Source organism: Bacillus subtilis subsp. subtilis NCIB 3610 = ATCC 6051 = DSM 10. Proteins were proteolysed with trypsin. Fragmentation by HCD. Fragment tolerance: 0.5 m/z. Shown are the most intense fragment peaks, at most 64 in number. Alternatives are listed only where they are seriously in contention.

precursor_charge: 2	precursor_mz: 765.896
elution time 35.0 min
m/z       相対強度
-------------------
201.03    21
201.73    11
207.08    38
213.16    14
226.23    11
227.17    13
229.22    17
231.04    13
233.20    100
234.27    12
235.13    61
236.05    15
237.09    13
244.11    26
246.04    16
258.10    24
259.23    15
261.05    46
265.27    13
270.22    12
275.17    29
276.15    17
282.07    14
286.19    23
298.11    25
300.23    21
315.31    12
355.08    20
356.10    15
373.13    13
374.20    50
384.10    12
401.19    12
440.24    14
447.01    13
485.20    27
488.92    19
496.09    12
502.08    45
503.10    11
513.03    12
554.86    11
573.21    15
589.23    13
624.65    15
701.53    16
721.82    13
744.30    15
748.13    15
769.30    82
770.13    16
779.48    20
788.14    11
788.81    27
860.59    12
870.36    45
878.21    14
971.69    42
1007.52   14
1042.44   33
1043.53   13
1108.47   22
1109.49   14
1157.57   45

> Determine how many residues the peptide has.
It contains 14 residues.

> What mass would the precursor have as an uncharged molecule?
1529.777 Da [(m/z − 1.00728) × 2].

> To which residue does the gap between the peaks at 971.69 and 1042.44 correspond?
The distance between the peaks is 70.75, which fits the residue mass of alanine (A), 71.04.

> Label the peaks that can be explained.
  233.20 a(2)
  258.10 y(2)-H2O
  261.05 b(2)
  374.20 b(3)
  485.20 y(4)-NH3
  502.08 y(4)
  503.10 y(4) iso1
  573.21 y(5)
  744.30 b(7)-H2O
  769.30 y(7)
  770.13 y(7) iso1
  870.36 y(8)
  971.69 y(9)
  1042.44 y(10)
  1043.53 y(10) iso1
  1108.47 b(11)-H2O
  1109.49 b(11)-H2O iso1
  1157.57 y(11)

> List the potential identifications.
{"M[Oxidation]ILDATTPVAPETR": "99%"}

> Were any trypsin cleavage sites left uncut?
No site was missed.

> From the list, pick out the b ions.
b2 and b3.

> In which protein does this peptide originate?
Phenolic acid decarboxylase (bsdC, P94405), residues 434 to 447.

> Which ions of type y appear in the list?
y4, y5, y7, y8, y9, y10 and y11.